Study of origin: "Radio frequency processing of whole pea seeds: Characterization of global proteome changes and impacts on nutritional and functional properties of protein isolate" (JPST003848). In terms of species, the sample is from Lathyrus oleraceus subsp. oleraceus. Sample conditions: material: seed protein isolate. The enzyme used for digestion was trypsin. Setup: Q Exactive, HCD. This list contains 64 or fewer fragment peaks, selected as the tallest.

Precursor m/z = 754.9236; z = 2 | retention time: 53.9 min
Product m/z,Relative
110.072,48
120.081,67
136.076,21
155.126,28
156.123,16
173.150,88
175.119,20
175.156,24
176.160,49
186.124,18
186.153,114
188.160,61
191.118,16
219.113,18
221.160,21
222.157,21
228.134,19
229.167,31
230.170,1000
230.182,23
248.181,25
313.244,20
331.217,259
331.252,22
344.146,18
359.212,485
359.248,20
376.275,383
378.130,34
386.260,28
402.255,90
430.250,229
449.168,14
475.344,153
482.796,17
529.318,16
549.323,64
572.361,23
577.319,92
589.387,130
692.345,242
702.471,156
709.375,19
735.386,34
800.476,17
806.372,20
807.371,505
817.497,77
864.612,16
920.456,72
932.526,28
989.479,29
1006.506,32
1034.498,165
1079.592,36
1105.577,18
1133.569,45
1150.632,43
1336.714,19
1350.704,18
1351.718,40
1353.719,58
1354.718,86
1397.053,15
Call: [TMT6plex]-EAFDDLNVK[TMT6plex]
Match confidence: 99%
Modifications: a TMT 6/10/11-plex tag on the N-terminus and a TMT 6/10/11-plex tag on K9
Formula: C62[13C]8H111N13[15N]2O21
Explained intensity: 81%
Bond coverage: 8 of 8
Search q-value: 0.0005
Protein: Uncharacterized protein (KIW84_074098, A0A9D4VSV0)
Position in protein: 179-187
Neutral mass: 1507.833 Da
Order taken from the database: none
Peaks accounted for: imm(F) = 120.08, internal AF-CO = 191.12, internal AF = 219.11, internal LN = 228.13, intact tag = 230.17, a1 = 331.22, internal DDL = 344.15, b1 = 359.21, y1-NH3 = 359.25, y1 = 376.28, internal FDD = 378.13, a2 = 402.26, b2 = 430.25, internal AFDD = 449.17, y2 = 475.34, a3 = 549.32, y3-NH3 = 572.36, b3 = 577.32, y3 = 589.39, b4 = 692.35, y4 = 702.47, y5-NH3 = 800.48, b5 = 807.37, y5 = 817.50, b6 = 920.46, y6 = 932.53, a7 = 1006.51, b7 = 1034.50, y7 = 1079.59, a8 = 1105.58, b8 = 1133.57, y8 = 1150.63